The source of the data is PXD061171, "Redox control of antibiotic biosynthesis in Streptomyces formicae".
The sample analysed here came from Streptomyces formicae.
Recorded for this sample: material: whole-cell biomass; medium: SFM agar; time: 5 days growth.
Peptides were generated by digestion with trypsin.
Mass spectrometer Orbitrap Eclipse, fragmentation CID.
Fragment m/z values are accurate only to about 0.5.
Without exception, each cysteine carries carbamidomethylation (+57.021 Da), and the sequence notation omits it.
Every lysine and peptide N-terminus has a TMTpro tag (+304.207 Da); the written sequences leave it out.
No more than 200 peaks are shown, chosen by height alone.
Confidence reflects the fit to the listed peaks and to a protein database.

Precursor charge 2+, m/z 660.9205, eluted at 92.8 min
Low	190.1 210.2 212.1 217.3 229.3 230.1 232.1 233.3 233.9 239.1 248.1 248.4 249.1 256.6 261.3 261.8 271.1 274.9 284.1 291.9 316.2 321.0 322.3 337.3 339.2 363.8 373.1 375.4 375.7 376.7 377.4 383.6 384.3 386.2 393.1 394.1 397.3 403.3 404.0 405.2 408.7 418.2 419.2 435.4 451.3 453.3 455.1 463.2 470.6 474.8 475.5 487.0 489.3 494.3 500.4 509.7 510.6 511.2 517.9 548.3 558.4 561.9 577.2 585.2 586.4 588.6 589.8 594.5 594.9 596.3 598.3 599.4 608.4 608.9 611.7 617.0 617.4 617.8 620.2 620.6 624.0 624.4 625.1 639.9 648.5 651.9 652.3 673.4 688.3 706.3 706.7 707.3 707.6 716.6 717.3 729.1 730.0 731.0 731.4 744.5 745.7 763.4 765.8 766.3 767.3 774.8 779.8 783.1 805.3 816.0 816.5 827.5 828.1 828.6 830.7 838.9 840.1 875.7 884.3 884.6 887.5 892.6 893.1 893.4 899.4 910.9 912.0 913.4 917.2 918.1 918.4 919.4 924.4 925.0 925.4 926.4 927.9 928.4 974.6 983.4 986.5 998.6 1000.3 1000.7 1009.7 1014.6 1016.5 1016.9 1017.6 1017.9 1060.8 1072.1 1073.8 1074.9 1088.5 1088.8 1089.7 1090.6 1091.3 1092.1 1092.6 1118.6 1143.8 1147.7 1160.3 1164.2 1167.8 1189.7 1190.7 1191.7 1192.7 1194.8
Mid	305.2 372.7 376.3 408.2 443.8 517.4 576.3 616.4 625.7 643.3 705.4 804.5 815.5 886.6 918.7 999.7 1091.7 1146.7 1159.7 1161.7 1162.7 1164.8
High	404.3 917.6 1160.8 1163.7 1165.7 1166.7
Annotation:
648.5: y6
705.4: y7
804.5: y8
917.6: y9
404.3: b1
517.4: b2
616.4: b3
673.4: b4
744.5: b5
815.5: b6
886.6: b7
999.7: b8
1146.7: b9
305.2: y2-NH3
688.3: y7-NH3
376.3: a1
651.9: precursor-H2O^2
405.2: b1 M+1
706.3: y7 M+1
745.7: b5 M+1
805.3: y8 M+1
887.5: b7 M+1
1147.7: b9 M+1
Plausible peptides:
- VLVGAAALFR | very high
Mods: only the fixed ones
Matched intensity: 35%
Bond coverage: 9 of 9
From protein: NTP pyrophosphohydrolase including oxidative damage repair enzyme (KY5_6768c, A0A291QJV1)